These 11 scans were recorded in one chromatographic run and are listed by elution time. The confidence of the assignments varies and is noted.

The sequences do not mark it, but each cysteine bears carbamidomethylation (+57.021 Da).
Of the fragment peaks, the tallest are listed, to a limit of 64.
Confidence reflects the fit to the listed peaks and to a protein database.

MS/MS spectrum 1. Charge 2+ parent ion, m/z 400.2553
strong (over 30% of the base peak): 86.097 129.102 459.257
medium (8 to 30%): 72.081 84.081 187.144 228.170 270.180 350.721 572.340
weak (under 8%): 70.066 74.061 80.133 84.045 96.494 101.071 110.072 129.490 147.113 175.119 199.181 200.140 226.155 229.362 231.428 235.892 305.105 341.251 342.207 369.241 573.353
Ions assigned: -
Sequence: no peptide assigned

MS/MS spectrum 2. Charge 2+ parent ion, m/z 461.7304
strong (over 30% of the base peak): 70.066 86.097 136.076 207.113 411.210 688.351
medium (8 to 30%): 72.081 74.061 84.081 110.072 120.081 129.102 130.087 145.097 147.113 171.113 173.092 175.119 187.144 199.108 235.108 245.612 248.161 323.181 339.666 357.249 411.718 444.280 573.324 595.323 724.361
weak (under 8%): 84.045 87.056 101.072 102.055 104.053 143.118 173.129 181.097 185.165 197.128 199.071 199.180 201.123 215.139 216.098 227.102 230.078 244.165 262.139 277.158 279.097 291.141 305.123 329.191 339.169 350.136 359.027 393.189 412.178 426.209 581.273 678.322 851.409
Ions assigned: -
Sequence: not identified

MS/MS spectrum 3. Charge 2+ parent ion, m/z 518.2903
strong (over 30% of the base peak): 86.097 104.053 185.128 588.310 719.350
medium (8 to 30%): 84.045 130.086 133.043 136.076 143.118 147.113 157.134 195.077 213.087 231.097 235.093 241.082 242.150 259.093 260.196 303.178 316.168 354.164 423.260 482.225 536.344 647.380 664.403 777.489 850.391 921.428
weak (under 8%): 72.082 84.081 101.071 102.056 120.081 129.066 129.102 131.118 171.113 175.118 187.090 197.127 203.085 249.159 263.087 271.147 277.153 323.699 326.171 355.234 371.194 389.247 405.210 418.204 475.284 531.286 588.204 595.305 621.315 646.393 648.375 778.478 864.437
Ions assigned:
  86.097 L/I immonium
  147.113 y1+
  536.344 y4+
  664.403 y5+
  242.150 internal-IQ
  231.097 a2+
  260.196 y2+
  423.260 y3+
  647.380 y5-NH3+
  241.082 b2-H2O+
  259.093 b2+
  84.045 E-H2O immonium
  136.076 Y immonium
  777.489 y6+
  482.225 b4-H2O+
  354.164 b3-H2O+
  130.086 y1-NH3+
  129.102 y1-H2O+
  277.153 internal-LY
  101.071 Q immonium
  102.056 a1+
  84.081 K-NH3 immonium
  371.194 internal-EIQ
  405.210 internal-QLY
  249.159 internal-LY-CO
  355.234 internal-IQL
  595.305 b5-H2O+
  389.247 y6++
Sequence: EEIQLYIK, 98%

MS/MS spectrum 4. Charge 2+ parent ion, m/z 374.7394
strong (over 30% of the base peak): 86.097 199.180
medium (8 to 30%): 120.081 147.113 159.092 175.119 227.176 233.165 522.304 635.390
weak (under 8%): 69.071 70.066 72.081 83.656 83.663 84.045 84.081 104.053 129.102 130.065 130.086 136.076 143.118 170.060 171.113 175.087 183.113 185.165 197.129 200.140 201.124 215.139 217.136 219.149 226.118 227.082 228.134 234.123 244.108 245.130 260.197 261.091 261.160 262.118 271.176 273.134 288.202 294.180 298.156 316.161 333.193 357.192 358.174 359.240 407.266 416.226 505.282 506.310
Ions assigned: -
Sequence: unassigned

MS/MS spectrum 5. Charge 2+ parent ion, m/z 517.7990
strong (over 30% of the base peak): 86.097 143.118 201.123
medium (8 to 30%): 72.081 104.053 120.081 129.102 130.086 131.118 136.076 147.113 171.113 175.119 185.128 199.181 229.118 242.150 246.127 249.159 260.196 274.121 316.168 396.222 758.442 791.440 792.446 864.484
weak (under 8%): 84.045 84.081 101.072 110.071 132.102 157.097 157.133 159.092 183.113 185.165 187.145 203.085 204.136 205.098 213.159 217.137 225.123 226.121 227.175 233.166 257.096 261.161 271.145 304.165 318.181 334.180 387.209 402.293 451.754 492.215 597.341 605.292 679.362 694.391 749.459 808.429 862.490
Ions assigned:
  86.097 L/I immonium
  143.118 a2+
  120.081 F immonium
  147.113 y1+
  129.102 y1-H2O+
  171.113 b2+
  864.484 y7+
  130.086 y1-NH3+
  260.196 y2+
  84.081 K-NH3 immonium
  749.459 y6+
  101.072 Q immonium
  84.045 Q-NH3 immonium
Sequence: GLDTQFLIK, 55% or anything else, 45%

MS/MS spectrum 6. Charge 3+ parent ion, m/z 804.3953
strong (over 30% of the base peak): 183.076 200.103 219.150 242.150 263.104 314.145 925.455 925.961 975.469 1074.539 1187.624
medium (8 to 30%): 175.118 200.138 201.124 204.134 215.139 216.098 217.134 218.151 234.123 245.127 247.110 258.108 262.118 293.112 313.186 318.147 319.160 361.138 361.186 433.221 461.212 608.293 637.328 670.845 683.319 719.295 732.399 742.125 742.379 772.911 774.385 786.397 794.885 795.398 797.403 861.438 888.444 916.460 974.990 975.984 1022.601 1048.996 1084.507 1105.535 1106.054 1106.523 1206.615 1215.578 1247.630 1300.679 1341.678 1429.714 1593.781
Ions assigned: -
Sequence: unidentified
Several fragments fit a peptide of similar m/z: AQNFVEQYEIIVSNHQQYAK (3+, m/z 803.73): b2+ 200.103, y2+ 218.151, b3+ 314.145, b4+ 461.212, y5+ 637.328, y6+ 774.385, y8+ 975.469, y9+ 1074.539, y10+ 1187.624

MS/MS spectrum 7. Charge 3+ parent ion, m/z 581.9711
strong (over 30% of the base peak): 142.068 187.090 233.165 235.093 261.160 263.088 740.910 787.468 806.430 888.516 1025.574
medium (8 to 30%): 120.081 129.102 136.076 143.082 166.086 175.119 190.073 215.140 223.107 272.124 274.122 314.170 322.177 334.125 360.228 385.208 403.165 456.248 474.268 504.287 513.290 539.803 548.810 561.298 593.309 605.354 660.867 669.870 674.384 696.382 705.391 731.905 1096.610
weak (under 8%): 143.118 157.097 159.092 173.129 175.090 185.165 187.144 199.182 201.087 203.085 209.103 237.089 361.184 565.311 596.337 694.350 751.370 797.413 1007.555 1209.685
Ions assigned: -
Sequence: unknown
Several fragments fit a peptide of similar m/z: MMAAELAHTLLSLGER (3+, m/z 581.64): y1+ 175.119, b2+ 263.088, b3+ 334.125, y3+ 361.184, y4+ 474.268, y5+ 561.298, y6+ 674.384, y7+ 787.468, y8+ 888.516, y9+ 1025.574, y10+ 1096.610

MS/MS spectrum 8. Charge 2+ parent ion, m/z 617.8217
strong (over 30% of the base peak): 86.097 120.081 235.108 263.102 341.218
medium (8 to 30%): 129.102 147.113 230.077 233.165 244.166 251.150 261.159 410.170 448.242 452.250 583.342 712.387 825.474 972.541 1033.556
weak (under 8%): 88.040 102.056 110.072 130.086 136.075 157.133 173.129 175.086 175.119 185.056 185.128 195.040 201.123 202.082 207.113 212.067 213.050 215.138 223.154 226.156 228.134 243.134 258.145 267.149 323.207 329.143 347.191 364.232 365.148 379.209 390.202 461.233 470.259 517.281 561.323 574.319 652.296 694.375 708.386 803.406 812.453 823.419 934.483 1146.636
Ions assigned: -
Sequence: unassigned

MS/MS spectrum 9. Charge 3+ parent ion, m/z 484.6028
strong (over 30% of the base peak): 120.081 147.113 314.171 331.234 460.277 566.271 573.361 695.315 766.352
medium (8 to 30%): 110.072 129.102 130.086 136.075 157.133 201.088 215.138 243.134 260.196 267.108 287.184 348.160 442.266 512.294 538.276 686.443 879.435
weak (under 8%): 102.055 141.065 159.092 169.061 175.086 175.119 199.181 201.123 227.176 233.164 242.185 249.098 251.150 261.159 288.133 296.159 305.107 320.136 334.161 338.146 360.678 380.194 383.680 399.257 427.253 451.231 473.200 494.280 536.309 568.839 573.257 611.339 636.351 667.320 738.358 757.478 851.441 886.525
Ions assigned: -
Sequence: no reliable match

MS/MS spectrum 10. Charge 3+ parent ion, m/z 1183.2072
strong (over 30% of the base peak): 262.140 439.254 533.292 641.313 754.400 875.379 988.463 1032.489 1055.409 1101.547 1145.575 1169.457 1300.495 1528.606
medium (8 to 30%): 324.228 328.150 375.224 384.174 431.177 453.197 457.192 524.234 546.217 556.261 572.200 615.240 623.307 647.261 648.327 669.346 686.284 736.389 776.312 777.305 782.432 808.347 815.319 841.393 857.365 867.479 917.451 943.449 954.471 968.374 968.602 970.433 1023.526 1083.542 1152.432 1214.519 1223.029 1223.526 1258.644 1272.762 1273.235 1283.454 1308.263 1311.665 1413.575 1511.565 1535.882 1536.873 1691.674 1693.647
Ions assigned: -
Sequence: unidentified

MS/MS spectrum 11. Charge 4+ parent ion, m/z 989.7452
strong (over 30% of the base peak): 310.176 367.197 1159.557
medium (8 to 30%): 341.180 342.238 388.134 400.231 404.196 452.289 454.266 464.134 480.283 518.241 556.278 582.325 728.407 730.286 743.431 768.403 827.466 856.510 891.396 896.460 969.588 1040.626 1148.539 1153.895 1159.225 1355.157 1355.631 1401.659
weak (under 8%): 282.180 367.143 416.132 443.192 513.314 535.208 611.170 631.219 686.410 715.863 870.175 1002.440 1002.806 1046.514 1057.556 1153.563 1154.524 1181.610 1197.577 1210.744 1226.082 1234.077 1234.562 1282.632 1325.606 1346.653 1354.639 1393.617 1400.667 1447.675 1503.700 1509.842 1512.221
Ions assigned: -
Sequence: no peptide assigned

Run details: Taxonomy: Psylliodes chrysocephalus. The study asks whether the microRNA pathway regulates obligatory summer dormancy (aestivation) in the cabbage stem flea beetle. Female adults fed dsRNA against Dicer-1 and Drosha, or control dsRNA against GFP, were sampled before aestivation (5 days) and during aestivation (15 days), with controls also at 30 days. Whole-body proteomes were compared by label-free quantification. Experimental condition: material: whole body, adult females (pool of 4). The peptides come from proteins digested with trypsin. Fragmentation: HCD; instrument: Q Exactive.